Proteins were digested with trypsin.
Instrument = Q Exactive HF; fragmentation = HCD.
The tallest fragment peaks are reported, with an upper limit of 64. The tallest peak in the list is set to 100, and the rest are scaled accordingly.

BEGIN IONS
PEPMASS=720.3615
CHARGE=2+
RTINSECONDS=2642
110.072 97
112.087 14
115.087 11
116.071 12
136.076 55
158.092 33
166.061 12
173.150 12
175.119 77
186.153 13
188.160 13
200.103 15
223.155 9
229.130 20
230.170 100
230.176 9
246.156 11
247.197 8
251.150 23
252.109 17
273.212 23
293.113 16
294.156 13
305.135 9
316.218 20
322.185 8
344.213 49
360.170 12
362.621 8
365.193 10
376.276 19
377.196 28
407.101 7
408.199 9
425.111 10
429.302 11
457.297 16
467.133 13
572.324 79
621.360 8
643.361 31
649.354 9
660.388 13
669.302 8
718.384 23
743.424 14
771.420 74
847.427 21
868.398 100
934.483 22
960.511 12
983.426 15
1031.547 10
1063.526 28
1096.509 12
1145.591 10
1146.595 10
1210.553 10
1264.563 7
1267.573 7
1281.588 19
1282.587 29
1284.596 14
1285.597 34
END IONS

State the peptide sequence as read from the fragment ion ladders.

Neutral mass 1438.708 Da (precursor m/z 720.3615, 2+).

y series read C-terminus first; origin at water plus a proton (19.018):
y1 175.119: +156.101 = R
y2 246.156: +71.037 = A
y3 377.196: +131.040 = M
y5 669.302: +292.106 = a gap that fits E + Y (order open)
y7 868.398: +199.096 = a gap that fits A + Q (order open)
y8 983.426: +115.028 = D
y9 1096.509: +113.083 = L/I
MH+ - last y ion: 343.21 = N with the terminal +229.16

Here is the b series, read from the N-terminus and starting from a proton (1.007):
b1 344.213: +343.206 = N with the terminal +229.16
b2 457.297: +113.084 = L/I
b3 572.324: +115.027 = D
b4 643.361: +71.037 = A
b5 771.420: +128.059 = Q
b6 934.483: +163.063 = Y
b7 1063.526: +129.043 = E
The last b ion falls 358.18 short of MH+ minus water, which corresponds to a gap of unknown composition

Peptide: (tmt)-NLDAQYEMAR | calculated mass: 1438.708 Da. Note that the steps do not separate L from I.

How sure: 99%
Matched peaks:
imm(R-NH3): 112.087
imm(Y): 136.076
y1-NH3: 158.092
y1: 175.119
int AQ: 200.103
y2-NH3: 229.130
cleaved tag: 230.170
y2: 246.156
int YE: 293.113
a1: 316.218
b1: 344.213
y3-NH3: 360.170
y3: 377.196
a2: 429.302
b2: 457.297
b3: 572.324
b4: 643.361
y5: 669.302
a5: 743.424
b5: 771.420
y7: 868.398
b6: 934.483
y8: 983.426
b7: 1063.526
y9: 1096.509